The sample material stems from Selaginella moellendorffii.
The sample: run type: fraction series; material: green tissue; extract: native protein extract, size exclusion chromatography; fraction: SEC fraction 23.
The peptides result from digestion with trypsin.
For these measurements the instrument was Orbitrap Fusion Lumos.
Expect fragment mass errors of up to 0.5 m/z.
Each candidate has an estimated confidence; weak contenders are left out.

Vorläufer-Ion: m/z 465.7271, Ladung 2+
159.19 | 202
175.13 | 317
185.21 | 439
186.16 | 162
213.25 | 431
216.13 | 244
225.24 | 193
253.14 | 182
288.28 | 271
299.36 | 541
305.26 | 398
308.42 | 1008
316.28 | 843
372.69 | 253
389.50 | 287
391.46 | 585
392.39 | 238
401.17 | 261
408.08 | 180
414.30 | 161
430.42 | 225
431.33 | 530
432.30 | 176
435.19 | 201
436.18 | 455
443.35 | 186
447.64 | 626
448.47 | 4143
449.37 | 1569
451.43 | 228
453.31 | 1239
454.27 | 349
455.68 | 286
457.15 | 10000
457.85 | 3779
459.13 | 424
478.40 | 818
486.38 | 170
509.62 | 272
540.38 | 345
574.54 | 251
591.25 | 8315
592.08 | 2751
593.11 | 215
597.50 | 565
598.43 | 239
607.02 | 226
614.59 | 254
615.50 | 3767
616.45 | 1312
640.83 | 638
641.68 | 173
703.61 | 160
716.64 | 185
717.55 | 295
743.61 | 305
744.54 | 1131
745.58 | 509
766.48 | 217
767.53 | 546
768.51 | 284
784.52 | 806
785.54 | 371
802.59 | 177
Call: WEHSPFK
Reliability: 98%
Formula: C45H59N11O11
Monoisotopic mass: 929.4396 Da
Error: +0.1 ppm
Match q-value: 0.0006
Fragment ions: 457.15 prec-H2O(2+) | 615.50 y5 | 616.45 y5 isotope | 453.31 b3 | 744.54 y6 | 308.42 y5(2+) | 316.28 b2 | 478.40 y4 | 784.52 b6 | 391.46 y3 | 597.50 y5-H2O | 745.58 y6 isotope | 785.54 b6 isotope | 454.27 b3 isotope | 540.38 b4 | 288.28 a2 | 766.48 b6-H2O